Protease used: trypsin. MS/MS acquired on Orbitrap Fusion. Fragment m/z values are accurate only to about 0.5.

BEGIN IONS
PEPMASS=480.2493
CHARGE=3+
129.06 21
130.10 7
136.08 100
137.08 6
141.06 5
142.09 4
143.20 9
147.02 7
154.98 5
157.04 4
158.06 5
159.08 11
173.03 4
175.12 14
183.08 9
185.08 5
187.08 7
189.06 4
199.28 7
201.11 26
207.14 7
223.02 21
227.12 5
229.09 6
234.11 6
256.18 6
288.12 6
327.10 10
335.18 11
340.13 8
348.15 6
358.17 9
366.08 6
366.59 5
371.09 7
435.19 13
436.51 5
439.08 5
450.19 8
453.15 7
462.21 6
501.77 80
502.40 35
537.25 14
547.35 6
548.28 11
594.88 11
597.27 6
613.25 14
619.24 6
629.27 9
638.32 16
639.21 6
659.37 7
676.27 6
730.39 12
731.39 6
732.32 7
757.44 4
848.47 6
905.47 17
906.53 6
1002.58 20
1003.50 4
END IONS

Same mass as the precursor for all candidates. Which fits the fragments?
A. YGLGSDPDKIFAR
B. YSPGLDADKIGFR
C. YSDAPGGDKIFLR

C, namely YSDAPGGDKIFLR.

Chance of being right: 99%
Fragment assignments:
y1	175.12
y2	288.12
y3	435.19
y4	548.28
y7	848.47
y8	905.47
y8(2+)	453.15
y9	1002.58
y9(2+)	501.77
y9(3+)	335.18
y10(2+)	537.25
y11(2+)	594.88
y12(2+)	638.32
b3	366.08
y1-H2O	157.04
y1-NH3	158.06
y5-NH3	659.37
y12-H2O(2+)	629.27
b3-H2O	348.15
a2	223.02
immonium Y	136.08
y8+i	906.53
y9+i	1003.50